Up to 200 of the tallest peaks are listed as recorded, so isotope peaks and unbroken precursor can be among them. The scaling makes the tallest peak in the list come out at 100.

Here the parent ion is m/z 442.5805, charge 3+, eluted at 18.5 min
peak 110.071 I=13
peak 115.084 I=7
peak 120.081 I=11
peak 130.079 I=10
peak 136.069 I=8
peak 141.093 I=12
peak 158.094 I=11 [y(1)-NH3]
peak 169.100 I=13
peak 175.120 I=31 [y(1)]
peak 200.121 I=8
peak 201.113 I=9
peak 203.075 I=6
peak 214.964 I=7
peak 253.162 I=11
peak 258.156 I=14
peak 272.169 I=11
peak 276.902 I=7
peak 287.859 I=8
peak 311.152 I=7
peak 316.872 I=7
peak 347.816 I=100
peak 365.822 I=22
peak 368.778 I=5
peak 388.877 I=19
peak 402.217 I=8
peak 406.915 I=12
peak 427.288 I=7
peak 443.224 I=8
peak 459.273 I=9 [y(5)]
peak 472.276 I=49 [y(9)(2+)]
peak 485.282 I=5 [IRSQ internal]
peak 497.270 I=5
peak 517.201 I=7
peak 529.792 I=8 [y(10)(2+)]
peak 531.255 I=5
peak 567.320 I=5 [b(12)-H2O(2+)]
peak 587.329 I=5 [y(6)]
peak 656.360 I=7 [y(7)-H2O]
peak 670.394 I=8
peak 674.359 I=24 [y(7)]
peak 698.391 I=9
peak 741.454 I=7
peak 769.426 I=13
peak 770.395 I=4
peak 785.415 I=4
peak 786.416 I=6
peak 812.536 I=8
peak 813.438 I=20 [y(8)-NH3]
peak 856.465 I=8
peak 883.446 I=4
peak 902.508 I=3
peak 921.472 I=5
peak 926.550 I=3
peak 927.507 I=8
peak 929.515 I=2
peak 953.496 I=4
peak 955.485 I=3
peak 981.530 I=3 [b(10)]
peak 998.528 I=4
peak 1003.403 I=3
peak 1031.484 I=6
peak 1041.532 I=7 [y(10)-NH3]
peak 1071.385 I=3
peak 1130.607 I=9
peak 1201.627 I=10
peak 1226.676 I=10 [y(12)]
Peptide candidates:
1) VPADIRSQGGVAR (prob. 99%)
Chemical formula: C55H96N20O18
Calculated monoisotopic mass: 1324.7211 Da
Precursor error: -1.1 ppm
Share of listed intensity explained: 28%
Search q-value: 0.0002
Order not shown by the fragments: P2-A3, I5-R6, V11-A12

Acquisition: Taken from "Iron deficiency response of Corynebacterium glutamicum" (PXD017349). Derived from Corynebacterium glutamicum ATCC 13032. Conditions of this sample: strain: ATCC 13032; genotype: wild type; material: cells; medium: glucose minimal medium; time: late exponential phase; treatment: regular iron; dose: 36 µM iron. The proteins were cleaved with trypsin. Measurements were performed with TripleTOF 6600 as the instrument.